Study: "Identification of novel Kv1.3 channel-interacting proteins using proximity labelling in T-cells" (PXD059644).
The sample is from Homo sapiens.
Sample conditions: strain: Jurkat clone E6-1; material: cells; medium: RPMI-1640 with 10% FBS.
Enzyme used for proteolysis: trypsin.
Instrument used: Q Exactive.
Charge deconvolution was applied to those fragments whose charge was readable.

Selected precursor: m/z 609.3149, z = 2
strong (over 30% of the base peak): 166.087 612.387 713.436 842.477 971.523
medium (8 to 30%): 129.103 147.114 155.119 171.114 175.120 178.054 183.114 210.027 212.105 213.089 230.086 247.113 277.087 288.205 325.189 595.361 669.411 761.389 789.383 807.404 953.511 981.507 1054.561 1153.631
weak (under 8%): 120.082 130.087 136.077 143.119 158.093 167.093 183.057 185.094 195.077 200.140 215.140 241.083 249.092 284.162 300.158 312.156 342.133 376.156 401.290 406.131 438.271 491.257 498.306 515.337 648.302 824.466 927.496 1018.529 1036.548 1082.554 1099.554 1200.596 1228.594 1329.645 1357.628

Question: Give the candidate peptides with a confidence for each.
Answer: VM(+15.99)EETPNILR, probability 0.99

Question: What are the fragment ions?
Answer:
* 158.09 = y1-NH3+
* 175.12 = y1+
* 183.11 = b2-CH4SO+
* 212.11 = internal PN
* 247.11 = b2+
* 249.09 = internal M(+15.99)E-CO
* 277.09 = internal M(+15.99)E
* 288.21 = y2+
* 312.16 = b3-CH4SO+
* 325.19 = internal PNI
* 376.16 = b3+
* 401.29 = y3+
* 406.13 = internal M(+15.99)EE
* 438.27 = internal PNIL
* 498.31 = y4-NH3+
* 515.34 = y4+
* 595.36 = y5-NH3+
* 612.39 = y5+
* 713.44 = y6+
* 824.47 = y7-H2O+
* 842.48 = y7+
* 953.51 = y8-H2O+
* 971.52 = y8+
* 1054.56 = y9-CH4SO+

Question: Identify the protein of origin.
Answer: Rab11 family-interacting protein 1 (RAB11FIP1, Q6WKZ4), residues 1262 to 1271.

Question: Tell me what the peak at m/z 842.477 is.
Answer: m/z 842.477 represents y7+, namely the last 7 residues (ETPNILR), charge 1+.

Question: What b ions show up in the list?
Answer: b2 and b3.